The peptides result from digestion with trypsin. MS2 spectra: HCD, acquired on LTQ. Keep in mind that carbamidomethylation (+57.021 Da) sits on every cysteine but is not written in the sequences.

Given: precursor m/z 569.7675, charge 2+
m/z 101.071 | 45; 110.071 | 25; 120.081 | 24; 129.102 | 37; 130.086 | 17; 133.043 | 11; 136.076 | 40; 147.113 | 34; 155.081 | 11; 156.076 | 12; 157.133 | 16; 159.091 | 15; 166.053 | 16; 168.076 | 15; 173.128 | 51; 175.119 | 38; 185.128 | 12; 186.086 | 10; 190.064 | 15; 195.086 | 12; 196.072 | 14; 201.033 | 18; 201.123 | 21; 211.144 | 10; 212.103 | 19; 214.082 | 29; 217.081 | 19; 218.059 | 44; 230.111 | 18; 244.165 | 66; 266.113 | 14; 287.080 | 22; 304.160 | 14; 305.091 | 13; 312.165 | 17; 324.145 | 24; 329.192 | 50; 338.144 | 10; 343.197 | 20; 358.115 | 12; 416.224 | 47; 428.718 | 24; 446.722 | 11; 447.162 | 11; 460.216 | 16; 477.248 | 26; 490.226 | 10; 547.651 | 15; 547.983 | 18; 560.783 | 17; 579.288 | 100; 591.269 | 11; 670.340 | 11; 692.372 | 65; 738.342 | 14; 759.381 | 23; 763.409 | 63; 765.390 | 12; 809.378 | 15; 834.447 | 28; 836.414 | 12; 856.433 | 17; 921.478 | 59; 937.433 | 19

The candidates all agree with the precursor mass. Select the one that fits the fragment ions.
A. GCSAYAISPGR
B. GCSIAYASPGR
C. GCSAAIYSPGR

The answer is GCSAAIYSPGR, option C. How many b and y ions does each candidate match? 8 for A, 7 for B and 11 for C.

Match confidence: 99%
Peak labels:
- 133.043: immonium C(cam)
- 136.076: immonium Y
- 155.081: PG internal
- 157.133: AI-CO internal
- 175.119: y1
- 185.128: AI internal
- 190.064: a2
- 212.103: SAA-H2O internal
- 218.059: b2
- 230.111: SAA internal
- 287.080: b3-H2O
- 305.091: b3
- 312.165: y3-NH3
- 329.192: y3
- 343.197: SAAI internal
- 358.115: b4-H2O
- 416.224: y4
- 447.162: b5
- 579.288: y5
- 692.372: y6
- 763.409: y7
- 834.447: y8
- 921.478: y9